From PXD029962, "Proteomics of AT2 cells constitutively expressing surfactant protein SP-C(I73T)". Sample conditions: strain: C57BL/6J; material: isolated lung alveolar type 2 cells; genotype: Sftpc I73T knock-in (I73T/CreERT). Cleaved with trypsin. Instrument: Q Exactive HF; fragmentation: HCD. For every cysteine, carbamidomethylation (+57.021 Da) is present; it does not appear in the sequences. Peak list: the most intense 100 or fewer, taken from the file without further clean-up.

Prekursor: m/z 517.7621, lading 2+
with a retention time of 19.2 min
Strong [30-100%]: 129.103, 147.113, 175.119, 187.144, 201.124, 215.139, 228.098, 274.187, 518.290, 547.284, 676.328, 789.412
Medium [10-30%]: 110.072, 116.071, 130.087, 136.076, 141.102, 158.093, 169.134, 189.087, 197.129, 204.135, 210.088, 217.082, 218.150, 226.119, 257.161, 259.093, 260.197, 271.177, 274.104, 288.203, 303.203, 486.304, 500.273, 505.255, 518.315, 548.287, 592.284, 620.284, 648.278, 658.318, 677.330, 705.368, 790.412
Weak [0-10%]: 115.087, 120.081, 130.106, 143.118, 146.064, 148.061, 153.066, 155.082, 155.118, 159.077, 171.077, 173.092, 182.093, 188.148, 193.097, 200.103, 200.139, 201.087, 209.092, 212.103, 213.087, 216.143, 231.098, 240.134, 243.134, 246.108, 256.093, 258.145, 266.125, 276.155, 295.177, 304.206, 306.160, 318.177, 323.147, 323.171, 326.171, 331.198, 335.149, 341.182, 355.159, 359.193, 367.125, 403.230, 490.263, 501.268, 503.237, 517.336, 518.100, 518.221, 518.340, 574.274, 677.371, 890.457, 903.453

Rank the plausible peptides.
GSTLEGSEVR (0.99)

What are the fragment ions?
158.093 [y1-NH3], 175.119 [y1], 228.098 [b3-H2O], 246.108 [b3], 256.093 [internal-EGS-H2O], 257.161 [y2-NH3], 274.104 [internal-EGS], 274.187 [y2], 331.198 [a4], 341.182 [b4-H2O], 359.193 [b4], 403.230 [y3], 490.263 [y4], 547.284 [y5], 548.287 [y5 M+1], 658.318 [y6-H2O], 676.328 [y6], 677.330 [y6 M+1], 789.412 [y7], 790.412 [y7 M+1], 890.457 [y8]

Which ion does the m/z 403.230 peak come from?
The annotation at m/z 403.230 is y3, which stands for the last 3 residues (EVR), charge 1+.